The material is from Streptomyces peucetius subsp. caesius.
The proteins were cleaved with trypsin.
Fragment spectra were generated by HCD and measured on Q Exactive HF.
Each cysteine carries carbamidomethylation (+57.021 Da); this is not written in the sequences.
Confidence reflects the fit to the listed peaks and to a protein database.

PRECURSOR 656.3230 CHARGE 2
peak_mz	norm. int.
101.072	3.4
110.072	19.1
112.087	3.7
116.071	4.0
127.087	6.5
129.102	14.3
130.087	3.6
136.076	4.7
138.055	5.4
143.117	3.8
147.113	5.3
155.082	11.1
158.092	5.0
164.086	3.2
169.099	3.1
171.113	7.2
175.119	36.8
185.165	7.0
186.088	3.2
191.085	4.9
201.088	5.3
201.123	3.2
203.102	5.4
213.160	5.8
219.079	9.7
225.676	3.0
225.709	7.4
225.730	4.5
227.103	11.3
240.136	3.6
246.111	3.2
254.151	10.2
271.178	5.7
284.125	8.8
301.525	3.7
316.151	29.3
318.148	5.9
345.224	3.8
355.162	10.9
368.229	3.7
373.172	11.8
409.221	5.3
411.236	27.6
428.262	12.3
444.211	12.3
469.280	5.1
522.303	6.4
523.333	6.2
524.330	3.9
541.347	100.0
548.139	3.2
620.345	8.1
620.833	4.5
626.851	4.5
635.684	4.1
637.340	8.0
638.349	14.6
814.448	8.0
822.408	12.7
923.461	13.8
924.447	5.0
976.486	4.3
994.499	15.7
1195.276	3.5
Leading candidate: VAM[+15.9949]ATGQDLYAR
Est. probability: 0.99
Runners-up: none
Modifications: oxidation on M3
Formula: C55H90N16O19S
Monoisotopic mass: 1310.6289 Da
Error: +2.0 ppm
Share of listed intensity explained: 24%
Backbone bonds with an ion: 8 of 11
Observed mass: 1310.631 Da
Identified fragments:
imm(Q) 101.072
imm(R-NH3) 112.087
imm(Y) 136.076
a2 143.117
y1-NH3 158.092
b2 171.113
y1 175.119
b3-CH4SO 254.151
b3 318.148
y3 409.221
y4 522.303
y5 637.340
y7 822.408
y8 923.461
y9-H2O 976.486
y9 994.499